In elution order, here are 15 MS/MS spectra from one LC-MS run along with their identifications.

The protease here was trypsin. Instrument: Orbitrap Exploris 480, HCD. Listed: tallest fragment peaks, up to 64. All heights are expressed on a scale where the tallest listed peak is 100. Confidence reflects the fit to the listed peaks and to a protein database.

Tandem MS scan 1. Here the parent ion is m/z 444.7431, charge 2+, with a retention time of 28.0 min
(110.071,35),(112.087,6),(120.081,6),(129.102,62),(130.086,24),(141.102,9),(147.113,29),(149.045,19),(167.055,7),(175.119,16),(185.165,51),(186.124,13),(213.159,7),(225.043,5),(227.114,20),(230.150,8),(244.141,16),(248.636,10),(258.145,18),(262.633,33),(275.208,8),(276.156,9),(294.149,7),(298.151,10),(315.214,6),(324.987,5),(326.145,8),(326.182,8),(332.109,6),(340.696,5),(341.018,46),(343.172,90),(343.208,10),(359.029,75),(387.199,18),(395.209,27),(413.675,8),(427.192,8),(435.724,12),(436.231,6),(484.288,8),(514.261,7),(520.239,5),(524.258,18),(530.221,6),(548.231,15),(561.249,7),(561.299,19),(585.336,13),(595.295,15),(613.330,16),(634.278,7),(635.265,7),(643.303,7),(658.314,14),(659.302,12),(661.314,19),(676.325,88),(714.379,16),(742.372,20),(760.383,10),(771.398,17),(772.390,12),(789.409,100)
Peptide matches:
#1 VLDREEK (prob. 0.99)
Peak labels: immonium R-NH3 at 112.087, y1-H2O at 129.102, y1-NH3 at 130.086, y1 at 147.113, a2 at 185.165, b2 at 213.159, y2-H2O at 258.145, y2 at 276.156, y6 2+ at 395.209, p-NH3 2+ at 436.231, b4 at 484.288, internal LDRE at 514.261, internal DREE at 530.221, y4 at 561.299, a5 at 585.336, b5 at 613.330, y5-H2O at 658.314, y5-NH3 at 659.302, y5 at 676.325, a6 at 714.379, b6 at 742.372, y6-H2O at 771.398, y6-NH3 at 772.390, y6 at 789.409

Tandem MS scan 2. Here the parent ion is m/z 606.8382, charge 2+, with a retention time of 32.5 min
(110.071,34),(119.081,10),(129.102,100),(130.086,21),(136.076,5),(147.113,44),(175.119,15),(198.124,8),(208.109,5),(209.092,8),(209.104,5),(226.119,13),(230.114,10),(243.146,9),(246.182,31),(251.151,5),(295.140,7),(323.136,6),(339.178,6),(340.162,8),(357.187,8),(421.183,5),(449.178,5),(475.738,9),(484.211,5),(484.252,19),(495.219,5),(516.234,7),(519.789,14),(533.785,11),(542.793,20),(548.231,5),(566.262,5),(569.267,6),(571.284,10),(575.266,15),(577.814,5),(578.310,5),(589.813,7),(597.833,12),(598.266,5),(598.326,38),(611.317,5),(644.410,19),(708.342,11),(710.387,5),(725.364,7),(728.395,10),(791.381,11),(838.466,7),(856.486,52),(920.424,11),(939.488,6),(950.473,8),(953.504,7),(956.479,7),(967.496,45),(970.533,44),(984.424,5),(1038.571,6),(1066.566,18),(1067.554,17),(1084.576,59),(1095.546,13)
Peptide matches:
#1 KNNPDRLEVK (prob. 0.99)
Peak labels: y1-H2O at 129.102, y1-NH3 at 130.086, y1 at 147.113, b2-NH3 at 226.119, b2 at 243.146, y2 at 246.182, b3-H2O at 339.178, b3-NH3 at 340.162, b3 at 357.187, b8-NH3 2+ at 475.738, b8 2+ at 484.252, b9 2+ at 533.785, y9 2+ at 542.793, b5 at 569.267, p-H2O 2+ at 597.833, p-NH3 2+ at 598.326, internal PDRLE at 611.317, y5 at 644.410, b6-NH3 at 708.342, internal PDRLEV at 710.387, b6 at 725.364, y7 at 856.486, b8-NH3 at 950.473, y8-NH3 at 953.504, b8 at 967.496, y8 at 970.533, a9 at 1038.571, b9 at 1066.566, y9-NH3 at 1067.554, y9 at 1084.576

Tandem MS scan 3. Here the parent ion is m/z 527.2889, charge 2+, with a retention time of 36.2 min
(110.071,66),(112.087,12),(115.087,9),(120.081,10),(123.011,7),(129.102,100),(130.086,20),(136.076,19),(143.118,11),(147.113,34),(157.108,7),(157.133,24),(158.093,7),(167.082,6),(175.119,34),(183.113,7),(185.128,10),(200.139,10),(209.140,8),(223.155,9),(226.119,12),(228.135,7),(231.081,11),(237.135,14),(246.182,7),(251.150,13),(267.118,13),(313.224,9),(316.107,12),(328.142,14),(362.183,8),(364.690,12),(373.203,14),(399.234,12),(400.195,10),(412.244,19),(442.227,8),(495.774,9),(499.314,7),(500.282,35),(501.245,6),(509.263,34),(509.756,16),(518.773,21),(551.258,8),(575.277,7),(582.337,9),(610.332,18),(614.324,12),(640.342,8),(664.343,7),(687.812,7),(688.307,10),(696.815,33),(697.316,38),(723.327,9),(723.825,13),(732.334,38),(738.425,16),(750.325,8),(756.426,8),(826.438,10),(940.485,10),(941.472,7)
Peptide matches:
#1 INSVNEHLK (prob. 0.95)
Peak labels: immonium H at 110.071, y1-H2O at 129.102, y1-NH3 at 130.086, y1 at 147.113, a2 at 200.139, b2 at 228.135, p-NH3 2+ at 518.773, y5 at 640.342, y7 at 826.438, y8 at 940.485

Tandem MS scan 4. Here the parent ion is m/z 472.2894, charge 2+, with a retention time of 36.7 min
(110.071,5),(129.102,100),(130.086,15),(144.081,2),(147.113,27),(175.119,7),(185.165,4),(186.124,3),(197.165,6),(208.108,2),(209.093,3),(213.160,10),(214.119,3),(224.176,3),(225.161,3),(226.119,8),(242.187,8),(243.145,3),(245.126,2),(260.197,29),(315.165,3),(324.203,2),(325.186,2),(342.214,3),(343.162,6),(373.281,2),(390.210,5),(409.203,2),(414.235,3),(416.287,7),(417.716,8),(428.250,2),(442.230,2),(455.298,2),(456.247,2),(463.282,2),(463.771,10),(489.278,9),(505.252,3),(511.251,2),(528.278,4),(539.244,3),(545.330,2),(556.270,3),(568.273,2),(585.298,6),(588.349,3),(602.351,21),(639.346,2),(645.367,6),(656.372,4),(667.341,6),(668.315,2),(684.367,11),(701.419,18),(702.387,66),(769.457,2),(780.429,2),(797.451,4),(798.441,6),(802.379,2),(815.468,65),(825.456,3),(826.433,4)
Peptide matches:
#1 KLGGVVGASR (prob. 0.99)
Peak labels: y1 at 175.119, internal GGV at 214.119, b2-H2O at 224.176, b2-NH3 at 225.161, b2 at 242.187, y2-NH3 at 245.126, internal VGAS at 315.165, y4 at 390.210, b5 at 455.298, p-H2O 2+ at 463.282, p-NH3 2+ at 463.771, y5 at 489.278, y6 at 588.349, y7 at 645.367, y8 at 702.387, b9 at 769.457, y9-NH3 at 798.441, y9 at 815.468
Likely also present: KNVGEGVLK/2 at m/z 472.28, with y1 at 147.113, b2 at 243.145, y2 at 260.197, b3 at 342.214, y4 at 416.287, b5 at 528.278, y5 at 545.330, b6 at 585.298, y6 at 602.351, b7 at 684.367, y7 at 701.419, b8 at 797.451

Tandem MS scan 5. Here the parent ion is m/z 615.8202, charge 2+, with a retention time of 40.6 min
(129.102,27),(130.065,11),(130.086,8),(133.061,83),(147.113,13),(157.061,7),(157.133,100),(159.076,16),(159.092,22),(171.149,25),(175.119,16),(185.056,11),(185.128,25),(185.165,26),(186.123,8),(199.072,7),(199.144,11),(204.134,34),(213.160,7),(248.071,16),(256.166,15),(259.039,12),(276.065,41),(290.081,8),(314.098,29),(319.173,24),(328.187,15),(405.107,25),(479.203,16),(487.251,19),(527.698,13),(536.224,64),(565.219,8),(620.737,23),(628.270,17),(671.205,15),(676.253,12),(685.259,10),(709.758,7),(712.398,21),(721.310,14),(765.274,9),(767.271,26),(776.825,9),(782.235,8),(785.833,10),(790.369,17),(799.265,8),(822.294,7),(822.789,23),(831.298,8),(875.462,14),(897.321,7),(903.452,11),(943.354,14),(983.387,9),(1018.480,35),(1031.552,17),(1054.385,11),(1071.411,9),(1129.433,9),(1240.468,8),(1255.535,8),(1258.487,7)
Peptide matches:
#1 VIDINEEDRK (prob. 0.90)
Peak labels: y1-H2O at 129.102, y1-NH3 at 130.086, y1 at 147.113, a2 at 185.165, b2 at 213.160, b3 at 328.187, y6 at 790.369, y7 at 903.452, y8 at 1018.480

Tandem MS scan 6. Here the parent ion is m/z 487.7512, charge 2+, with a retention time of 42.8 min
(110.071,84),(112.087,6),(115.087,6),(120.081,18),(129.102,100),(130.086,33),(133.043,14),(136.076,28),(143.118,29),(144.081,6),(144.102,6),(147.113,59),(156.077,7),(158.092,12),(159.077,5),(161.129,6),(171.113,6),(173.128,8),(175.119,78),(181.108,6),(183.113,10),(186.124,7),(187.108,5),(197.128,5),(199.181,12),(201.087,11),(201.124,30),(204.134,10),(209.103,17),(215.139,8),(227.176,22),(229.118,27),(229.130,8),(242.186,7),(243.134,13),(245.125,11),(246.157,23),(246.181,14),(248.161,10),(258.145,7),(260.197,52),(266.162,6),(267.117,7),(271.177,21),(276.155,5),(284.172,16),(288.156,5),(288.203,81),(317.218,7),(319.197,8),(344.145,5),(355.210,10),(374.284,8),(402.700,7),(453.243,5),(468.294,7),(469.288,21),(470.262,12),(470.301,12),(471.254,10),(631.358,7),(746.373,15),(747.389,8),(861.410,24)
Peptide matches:
#1 LDDYLAHK (prob. 0.99)
Peak labels: immonium H at 110.071, y1-H2O at 129.102, y1-NH3 at 130.086, immonium Y at 136.076, y1 at 147.113, a2 at 201.124, b2 at 229.118, y2-H2O at 266.162, y2 at 284.172, b3 at 344.145, y3 at 355.210, y4 at 468.294, y5 at 631.358, y7 at 861.410

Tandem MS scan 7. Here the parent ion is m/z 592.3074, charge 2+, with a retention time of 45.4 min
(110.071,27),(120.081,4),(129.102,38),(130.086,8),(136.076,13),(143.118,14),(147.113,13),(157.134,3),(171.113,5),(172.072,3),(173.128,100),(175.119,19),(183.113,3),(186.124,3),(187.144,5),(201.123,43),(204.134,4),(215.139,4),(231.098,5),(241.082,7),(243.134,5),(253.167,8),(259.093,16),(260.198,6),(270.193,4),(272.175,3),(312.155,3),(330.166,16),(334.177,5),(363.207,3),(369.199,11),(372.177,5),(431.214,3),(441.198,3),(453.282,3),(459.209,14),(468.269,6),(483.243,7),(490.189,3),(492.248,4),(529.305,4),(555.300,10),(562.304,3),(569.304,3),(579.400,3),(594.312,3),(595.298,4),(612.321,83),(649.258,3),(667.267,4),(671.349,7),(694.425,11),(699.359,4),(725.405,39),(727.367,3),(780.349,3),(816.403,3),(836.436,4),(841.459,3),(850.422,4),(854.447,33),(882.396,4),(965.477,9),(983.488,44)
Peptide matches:
#1 SLEEIGSVGHR (prob. 0.99)
Peak labels: immonium H at 110.071, internal IG-CO at 143.118, internal IG at 171.113, a2 at 173.128, y1 at 175.119, b2-H2O at 183.113, b2 at 201.123, internal LE-CO at 215.139, internal EE-CO at 231.098, internal EE-H2O at 241.082, internal LE at 243.134, internal EE at 259.093, b3-H2O at 312.155, b3 at 330.166, y7 2+ at 363.207, y3 at 369.199, internal LEE at 372.177, a4 at 431.214, b4-H2O at 441.198, b4 at 459.209, y4 at 468.269, y9-H2O 2+ at 483.243, y9 2+ at 492.248, y5 at 555.300, y6-H2O at 594.312, y6-NH3 at 595.298, y6 at 612.321, y7 at 725.405, y8-H2O at 836.436, y8 at 854.447, y9-H2O at 965.477, y9 at 983.488

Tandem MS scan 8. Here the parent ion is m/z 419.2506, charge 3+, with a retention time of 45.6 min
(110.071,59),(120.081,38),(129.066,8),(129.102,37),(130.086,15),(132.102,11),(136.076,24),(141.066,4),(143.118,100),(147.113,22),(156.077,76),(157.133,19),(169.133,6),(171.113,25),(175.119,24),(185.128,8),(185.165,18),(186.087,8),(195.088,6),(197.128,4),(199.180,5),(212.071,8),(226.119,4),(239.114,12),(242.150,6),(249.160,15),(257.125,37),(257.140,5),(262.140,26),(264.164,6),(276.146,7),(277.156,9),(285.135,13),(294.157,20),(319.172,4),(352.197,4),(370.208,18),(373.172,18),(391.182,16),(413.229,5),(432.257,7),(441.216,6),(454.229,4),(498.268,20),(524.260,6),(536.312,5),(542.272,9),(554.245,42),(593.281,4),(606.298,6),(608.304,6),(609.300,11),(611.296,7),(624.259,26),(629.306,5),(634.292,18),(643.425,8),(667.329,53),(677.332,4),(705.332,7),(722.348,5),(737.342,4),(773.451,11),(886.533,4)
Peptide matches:
#1 LAGGALEQIQKK (prob. 0.90)
Peak labels: y1-H2O at 129.102, y1-NH3 at 130.086, y1 at 147.113, a2 at 157.133, b2 at 185.128, b3 at 242.150, b5-H2O at 352.197, b5 at 370.208, y10 2+ at 536.312, y6 at 773.451, y7 at 886.533

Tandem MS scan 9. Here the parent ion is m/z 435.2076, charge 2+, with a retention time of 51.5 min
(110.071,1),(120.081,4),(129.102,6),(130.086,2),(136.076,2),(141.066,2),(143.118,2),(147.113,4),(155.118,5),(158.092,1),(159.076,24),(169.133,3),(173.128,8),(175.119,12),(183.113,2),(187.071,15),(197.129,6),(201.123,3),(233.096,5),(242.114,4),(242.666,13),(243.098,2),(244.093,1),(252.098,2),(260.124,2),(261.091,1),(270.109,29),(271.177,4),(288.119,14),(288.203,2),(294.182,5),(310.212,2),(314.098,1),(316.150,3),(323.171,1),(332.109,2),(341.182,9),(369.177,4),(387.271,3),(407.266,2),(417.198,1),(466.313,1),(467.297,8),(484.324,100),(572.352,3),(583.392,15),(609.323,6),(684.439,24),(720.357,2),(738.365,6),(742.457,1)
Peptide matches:
#1 MESDLFK (prob. 0.90)
Peak labels: immonium F at 120.081, y1-H2O at 129.102, y1-NH3 at 130.086, y1 at 147.113, a2 at 233.096, b2 at 261.091, y2 at 294.182, y3 at 407.266, y5 at 609.323, y6-H2O at 720.357, y6 at 738.365

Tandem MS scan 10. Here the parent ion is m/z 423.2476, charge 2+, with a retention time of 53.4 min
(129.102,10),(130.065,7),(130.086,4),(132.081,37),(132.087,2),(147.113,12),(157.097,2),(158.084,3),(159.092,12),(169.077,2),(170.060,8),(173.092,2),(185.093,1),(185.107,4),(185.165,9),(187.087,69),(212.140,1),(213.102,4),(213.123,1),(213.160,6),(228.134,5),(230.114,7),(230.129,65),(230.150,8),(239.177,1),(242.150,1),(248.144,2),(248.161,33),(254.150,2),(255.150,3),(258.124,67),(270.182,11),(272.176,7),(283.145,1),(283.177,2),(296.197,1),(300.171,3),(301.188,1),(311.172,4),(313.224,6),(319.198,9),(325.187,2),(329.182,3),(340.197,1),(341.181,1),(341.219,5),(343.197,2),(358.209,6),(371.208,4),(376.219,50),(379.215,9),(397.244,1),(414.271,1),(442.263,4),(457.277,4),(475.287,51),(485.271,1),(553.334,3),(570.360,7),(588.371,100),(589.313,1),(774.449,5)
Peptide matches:
#1 AWLVGATK (prob. 0.99)
Peak labels: y1-H2O at 129.102, y1-NH3 at 130.086, y1 at 147.113, internal VG at 157.097, immonium W at 159.092, internal AT at 173.092, internal LV-CO at 185.165, internal LV at 213.160, internal VGA at 228.134, internal GAT at 230.114, a2 at 230.129, y2-H2O at 230.150, y2 at 248.161, b2 at 258.124, internal LVG at 270.182, internal WL-CO at 272.176, internal WL at 300.171, y3-H2O at 301.188, y3 at 319.198, internal VGAT at 329.182, internal LVGA at 341.219, y4-H2O at 358.209, b3 at 371.208, y4 at 376.219, y7-NH3 2+ at 379.215, y5-H2O at 457.277, y5 at 475.287, y6-H2O at 570.360, y6 at 588.371, y7 at 774.449

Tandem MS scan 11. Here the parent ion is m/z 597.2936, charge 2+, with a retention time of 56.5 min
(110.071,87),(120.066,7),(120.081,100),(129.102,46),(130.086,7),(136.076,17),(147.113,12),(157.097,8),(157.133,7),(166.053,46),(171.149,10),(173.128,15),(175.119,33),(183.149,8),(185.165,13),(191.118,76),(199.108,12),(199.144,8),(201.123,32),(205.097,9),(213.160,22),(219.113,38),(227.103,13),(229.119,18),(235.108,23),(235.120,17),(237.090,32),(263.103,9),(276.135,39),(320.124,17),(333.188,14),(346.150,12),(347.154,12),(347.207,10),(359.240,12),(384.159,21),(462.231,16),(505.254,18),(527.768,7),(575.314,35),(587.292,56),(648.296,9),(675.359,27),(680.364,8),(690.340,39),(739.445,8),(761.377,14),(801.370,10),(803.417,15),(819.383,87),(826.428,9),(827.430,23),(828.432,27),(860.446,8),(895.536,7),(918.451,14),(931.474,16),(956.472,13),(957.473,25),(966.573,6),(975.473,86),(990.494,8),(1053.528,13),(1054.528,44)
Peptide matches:
#1 DFGAQGIGLC(cam)R (prob. 0.90)
Peak labels: immonium F at 120.081, y1 at 175.119, a2 at 235.108, b2 at 263.103, b3 at 320.124, y4 at 505.254, y6 at 675.359, y7 at 803.417, y9 at 931.474

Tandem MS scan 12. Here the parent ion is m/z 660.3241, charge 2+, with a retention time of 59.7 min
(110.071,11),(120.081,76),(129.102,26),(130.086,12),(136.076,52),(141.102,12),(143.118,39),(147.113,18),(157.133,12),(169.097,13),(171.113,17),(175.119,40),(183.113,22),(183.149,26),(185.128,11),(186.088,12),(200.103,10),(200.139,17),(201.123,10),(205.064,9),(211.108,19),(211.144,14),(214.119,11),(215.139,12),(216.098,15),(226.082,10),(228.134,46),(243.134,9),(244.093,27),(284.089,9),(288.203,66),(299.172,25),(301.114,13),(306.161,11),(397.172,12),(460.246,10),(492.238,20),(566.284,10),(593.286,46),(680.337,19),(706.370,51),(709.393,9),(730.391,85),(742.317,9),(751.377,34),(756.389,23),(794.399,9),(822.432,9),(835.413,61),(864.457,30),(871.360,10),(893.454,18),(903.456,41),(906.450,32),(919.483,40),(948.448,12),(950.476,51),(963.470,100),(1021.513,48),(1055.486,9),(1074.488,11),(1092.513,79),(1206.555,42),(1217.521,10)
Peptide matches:
#1 INEGAELTWMR (prob. 0.99)
Peak labels: y1 at 175.119, a2 at 200.139, b2-NH3 at 211.108, b2 at 228.134, internal NEG at 301.114, y2 at 306.161, b4-NH3 at 397.172, y3 at 492.238, y4 at 593.286, y5 at 706.370, y6 at 835.413, y7 at 906.450, y8 at 963.470, y9 at 1092.513, y10 at 1206.555

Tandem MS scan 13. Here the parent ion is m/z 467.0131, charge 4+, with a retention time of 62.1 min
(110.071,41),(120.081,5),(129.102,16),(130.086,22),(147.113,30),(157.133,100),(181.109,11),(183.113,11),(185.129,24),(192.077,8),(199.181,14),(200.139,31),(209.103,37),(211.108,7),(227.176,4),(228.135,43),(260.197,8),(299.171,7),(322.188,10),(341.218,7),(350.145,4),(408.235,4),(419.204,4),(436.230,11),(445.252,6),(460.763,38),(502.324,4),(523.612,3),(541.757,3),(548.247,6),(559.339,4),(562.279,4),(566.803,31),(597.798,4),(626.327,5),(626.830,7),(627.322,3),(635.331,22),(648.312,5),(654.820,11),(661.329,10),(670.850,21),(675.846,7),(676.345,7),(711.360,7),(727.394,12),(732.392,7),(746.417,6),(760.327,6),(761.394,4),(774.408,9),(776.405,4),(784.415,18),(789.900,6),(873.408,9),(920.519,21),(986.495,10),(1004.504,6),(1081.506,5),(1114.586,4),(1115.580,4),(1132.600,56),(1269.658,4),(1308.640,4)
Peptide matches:
#1 ALINIAHPDFRDELIK (prob. 0.99)
Peak labels: immonium H at 110.071, immonium F at 120.081, y1-H2O at 129.102, y1-NH3 at 130.086, y1 at 147.113, a2 at 157.133, internal AH-CO at 181.109, b2 at 185.129, internal LI-CO at 199.181, internal IN-CO at 200.139, internal AH at 209.103, internal LI at 227.176, internal IN at 228.135, y2 at 260.197, internal NIA at 299.171, internal IAH at 322.188, internal LIN at 341.218, internal HPD at 350.145, internal DFR at 419.204, internal NIAH at 436.230, y7 2+ at 460.763, y4 at 502.324, internal FRDE at 548.247, y9 2+ at 566.803, y10-H2O 2+ at 626.327, y10-H2O 2+ isotope at 626.830, y10 2+ at 635.331, y11 2+ at 670.850, y12 2+ at 727.394, internal PDFRDE at 760.327, y13 2+ at 784.415, y7 at 920.519, y9-H2O at 1114.586, y9-NH3 at 1115.580, y9 at 1132.600, y10 at 1269.658

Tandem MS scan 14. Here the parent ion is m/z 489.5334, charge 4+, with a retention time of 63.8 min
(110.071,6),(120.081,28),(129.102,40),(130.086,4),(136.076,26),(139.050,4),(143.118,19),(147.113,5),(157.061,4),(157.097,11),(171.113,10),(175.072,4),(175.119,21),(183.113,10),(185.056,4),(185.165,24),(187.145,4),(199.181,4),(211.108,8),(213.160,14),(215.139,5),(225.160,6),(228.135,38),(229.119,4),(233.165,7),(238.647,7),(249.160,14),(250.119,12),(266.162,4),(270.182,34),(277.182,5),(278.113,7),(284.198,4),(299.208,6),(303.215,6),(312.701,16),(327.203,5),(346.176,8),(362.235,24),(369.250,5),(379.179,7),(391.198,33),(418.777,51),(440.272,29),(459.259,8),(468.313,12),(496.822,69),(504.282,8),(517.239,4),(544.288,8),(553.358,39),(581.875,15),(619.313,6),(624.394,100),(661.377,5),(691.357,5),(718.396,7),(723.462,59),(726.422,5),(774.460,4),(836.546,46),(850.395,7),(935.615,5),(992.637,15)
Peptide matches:
#1 LNYIDSSGLGVLVAIHKR (prob. 0.99)
Peak labels: immonium H at 110.071, internal GV-CO at 129.102, immonium Y at 136.076, internal GL-CO at 143.118, internal SS-H2O at 157.061, internal GV at 157.097, internal GL at 171.113, internal SS at 175.072, y1 at 175.119, internal VL-CO at 185.165, b2-NH3 at 211.108, internal VL at 213.160, b2 at 228.135, internal ID at 229.119, internal NY-CO at 250.119, internal HK at 266.162, internal LGV at 270.182, y4 2+ at 277.182, internal NY at 278.113, internal LVA at 284.198, y2 at 303.215, y5 2+ at 312.701, internal GLGV at 327.203, y6 2+ at 362.235, internal GVLV at 369.250, b3 at 391.198, y7 2+ at 418.777, y3 at 440.272, y8 2+ at 468.313, y9 2+ at 496.822, b4 at 504.282, y4 at 553.358, y11 2+ at 581.875, b5 at 619.313, y5 at 624.394, y6 at 723.462, y14 2+ at 726.422, y7 at 836.546, b8 at 850.395, y8 at 935.615, y9 at 992.637

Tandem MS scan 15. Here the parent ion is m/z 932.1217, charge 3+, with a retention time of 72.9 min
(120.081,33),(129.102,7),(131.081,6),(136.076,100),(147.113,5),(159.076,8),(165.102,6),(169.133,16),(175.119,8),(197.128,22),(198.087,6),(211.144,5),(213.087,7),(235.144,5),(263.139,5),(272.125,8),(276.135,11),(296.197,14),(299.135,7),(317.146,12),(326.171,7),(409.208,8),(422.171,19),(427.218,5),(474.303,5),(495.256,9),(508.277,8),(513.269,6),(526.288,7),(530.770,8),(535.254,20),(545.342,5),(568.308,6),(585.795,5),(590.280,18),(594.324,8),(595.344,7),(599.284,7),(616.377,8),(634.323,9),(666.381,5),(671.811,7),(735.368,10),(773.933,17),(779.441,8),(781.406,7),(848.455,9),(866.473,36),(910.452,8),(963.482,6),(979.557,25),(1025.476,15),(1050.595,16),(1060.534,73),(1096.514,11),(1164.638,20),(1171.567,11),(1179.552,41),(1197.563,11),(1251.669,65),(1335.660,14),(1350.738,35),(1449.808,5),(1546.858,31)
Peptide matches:
#1 LPLAAEADEDATYVFQPDLTVIC(cam)DK (prob. 0.99)
Peak labels: immonium F at 120.081, y1-H2O at 129.102, immonium Y at 136.076, y1 at 147.113, b2 at 211.144, internal PD at 213.087, internal YV-CO at 235.144, internal YV at 263.139, internal AAE at 272.125, internal FQ at 276.135, internal PDL at 326.171, y3 at 422.171, internal PDLT at 427.218, internal PDLTV at 526.288, y9 2+ at 530.770, y4 at 535.254, y10-H2O 2+ at 585.795, b6 at 595.344, y5 at 634.323, b7 at 666.381, y6 at 735.368, b8 at 781.406, y7 at 848.455, b9 at 910.452, y8 at 963.482, b10 at 1025.476, y9 at 1060.534, b11 at 1096.514, y10-NH3 at 1171.567, b12-H2O at 1179.552, b12 at 1197.563, y11 at 1335.660
Likely also present: ASGTPVVSNAISYAASLVR/2 at m/z 932.00, with b2 at 159.076, y1 at 175.119, b4 at 317.146, y4 at 474.303, b6 at 513.269, y5 at 545.342, y6 at 616.377, y7 at 779.441, y8 at 866.473, y9 at 979.557, y10 at 1050.595, y11 at 1164.638, y12 at 1251.669, y13 at 1350.738, y14 at 1449.808, y15 at 1546.858